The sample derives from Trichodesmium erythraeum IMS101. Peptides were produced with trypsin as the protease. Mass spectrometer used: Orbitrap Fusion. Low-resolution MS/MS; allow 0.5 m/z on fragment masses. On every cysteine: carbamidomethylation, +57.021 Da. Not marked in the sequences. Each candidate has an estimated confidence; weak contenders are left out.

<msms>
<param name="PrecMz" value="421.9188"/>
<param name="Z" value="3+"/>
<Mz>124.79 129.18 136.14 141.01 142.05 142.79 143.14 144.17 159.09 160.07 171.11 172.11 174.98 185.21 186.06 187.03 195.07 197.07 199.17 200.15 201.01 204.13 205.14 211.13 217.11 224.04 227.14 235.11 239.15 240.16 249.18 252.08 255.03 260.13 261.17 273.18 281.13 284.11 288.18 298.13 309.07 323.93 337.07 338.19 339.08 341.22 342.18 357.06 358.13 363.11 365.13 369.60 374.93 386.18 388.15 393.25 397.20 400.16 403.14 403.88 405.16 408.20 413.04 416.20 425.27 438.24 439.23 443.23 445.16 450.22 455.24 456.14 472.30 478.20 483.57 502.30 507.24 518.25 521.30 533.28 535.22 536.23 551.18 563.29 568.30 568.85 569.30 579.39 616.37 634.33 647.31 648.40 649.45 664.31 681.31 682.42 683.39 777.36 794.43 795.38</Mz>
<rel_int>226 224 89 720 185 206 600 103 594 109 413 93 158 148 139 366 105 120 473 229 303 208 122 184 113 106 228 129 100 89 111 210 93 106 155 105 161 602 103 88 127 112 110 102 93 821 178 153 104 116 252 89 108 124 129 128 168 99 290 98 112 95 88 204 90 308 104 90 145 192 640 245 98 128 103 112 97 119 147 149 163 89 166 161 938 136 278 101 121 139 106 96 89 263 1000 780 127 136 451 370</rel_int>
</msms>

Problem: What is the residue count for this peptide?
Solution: A total of 12 residues.

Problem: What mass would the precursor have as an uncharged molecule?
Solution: Evaluating 3 × (m/z − 1.00728) gives 1262.735 Da.

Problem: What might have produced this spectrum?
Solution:
1. GEIGIILINHGK: very strong

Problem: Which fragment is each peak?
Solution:
mz,ion
204.13,y2
171.11,y3++
455.24,y4
568.30,y5
681.31,y6
794.43,y7
187.03,b2
357.06,b4
159.09,a2
341.22,y3 or y6++
456.14,y4 M+1

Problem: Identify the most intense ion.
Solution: mz=681.31; ion=y6; description=the last 6 residues (LINHGK), charge 1+

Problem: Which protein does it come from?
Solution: Deoxyuridine 5'-triphosphate nucleotidohydrolase (dut, Q113K0), residues 86 to 97.